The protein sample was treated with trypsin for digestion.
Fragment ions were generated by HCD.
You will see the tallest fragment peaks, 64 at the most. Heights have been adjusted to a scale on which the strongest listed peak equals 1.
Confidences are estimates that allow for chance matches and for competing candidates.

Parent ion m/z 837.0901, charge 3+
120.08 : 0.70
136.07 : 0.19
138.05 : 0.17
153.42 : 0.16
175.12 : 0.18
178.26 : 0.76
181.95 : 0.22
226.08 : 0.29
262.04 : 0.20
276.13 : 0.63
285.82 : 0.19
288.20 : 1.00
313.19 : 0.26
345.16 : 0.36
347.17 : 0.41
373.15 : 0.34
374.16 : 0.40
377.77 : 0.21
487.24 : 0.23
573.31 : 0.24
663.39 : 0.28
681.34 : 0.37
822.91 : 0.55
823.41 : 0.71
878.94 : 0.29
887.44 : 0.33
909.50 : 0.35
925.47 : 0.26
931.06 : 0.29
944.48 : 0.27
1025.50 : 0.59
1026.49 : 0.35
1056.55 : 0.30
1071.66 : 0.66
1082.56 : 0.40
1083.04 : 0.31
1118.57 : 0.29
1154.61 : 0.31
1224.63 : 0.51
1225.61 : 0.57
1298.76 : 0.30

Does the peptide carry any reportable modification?
None to report.

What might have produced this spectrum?
GAFALYLEPWHADIFDFIDIR
Confidence: very high
Could also be: none

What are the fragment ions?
{"120.08": "immonium F", "136.07": "immonium Y", "175.12": "y1", "276.13": "b3", "288.20": "y2", "347.17": "b4", "663.39": "y5", "681.34": "y11²⁺", "822.91": "y13²⁺", "823.41": "y13²⁺ iso1", "887.44": "y14²⁺", "925.47": "y7", "944.48": "b9-H2O", "1025.50": "y16²⁺", "1224.63": "y10"}